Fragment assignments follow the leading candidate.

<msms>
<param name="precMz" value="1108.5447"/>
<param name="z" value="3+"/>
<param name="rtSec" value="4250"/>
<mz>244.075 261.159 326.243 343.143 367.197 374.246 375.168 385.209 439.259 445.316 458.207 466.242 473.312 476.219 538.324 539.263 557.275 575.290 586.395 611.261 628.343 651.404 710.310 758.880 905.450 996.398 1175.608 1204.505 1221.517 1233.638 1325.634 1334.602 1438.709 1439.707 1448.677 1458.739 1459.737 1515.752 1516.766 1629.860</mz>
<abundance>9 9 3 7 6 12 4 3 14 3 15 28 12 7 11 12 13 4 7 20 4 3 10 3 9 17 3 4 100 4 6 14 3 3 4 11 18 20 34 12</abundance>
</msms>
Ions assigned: {"y4": 466.242, "y6": 710.310, "y10": 996.398, "y12": 1221.517, "y12++": 611.261, "y13": 1334.602, "b3": 375.168, "b4": 476.219, "b5": 575.290, "y12-NH3": 1204.505, "b4-H2O": 458.207, "b5-H2O": 557.275, "PIID internal": 439.259, "PIIDV internal": 538.324}
Putative IDs:
  TIC[Carbamidomethyl]TVPIIDVISGNTYEIIPQGGGDEDGYAR	0.90
Molecular formula: C144H227N37O51S
Share of listed intensity explained: 54%
Cleavages seen: 8 of 30
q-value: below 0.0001
Protein match: N-acetylgalactosaminyltransferase 7 (Galnt7, Q80VA0)
Precursor neutral mass: 3322.612 Da
Order not shown by the fragments: T1-C3, P6-I18, P20-Q21, G22-D25, E26-D27, G28-R31

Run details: Sample: Mus musculus. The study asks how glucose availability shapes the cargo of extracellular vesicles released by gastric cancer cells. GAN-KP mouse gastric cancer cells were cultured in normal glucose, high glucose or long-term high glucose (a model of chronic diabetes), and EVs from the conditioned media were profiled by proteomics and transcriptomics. The sample: strain: GAN-KP gastric cancer cells; material: extracellular vesicles from conditioned medium. The digesting enzyme was trypsin. Spectra from Q Exactive.